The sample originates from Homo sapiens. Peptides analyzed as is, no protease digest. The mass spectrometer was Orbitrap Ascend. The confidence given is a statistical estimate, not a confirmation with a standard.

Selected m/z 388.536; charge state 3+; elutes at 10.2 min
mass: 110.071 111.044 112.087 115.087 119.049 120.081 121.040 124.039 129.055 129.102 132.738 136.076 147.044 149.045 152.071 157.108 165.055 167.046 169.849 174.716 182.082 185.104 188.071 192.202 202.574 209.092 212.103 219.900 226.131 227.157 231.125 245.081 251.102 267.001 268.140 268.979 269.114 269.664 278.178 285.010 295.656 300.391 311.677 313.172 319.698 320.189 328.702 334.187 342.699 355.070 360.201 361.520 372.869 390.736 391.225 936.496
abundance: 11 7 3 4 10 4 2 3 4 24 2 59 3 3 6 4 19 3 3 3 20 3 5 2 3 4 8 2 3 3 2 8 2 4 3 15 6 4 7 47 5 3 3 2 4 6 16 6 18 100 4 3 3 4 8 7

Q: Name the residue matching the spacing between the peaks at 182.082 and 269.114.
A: gap=87.032; residue=serine (S); residue mass=87.032

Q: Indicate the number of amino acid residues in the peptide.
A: 9 amino acid residues.

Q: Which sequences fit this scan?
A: RKRNEPNSY (prob. 99%)

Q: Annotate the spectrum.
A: y1 (182.082), y2 (269.114), b4^2 (278.178), b5^2 (342.699), b6^2 (391.225), y2-18 (251.102), b4-17^2 (269.664), b5-17^2 (334.187), imm(R-17) (112.087), imm(Y) (136.076)

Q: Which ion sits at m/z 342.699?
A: m/z 342.699, ion b5^2, the first 5 residues (RKRNE), charge 2+.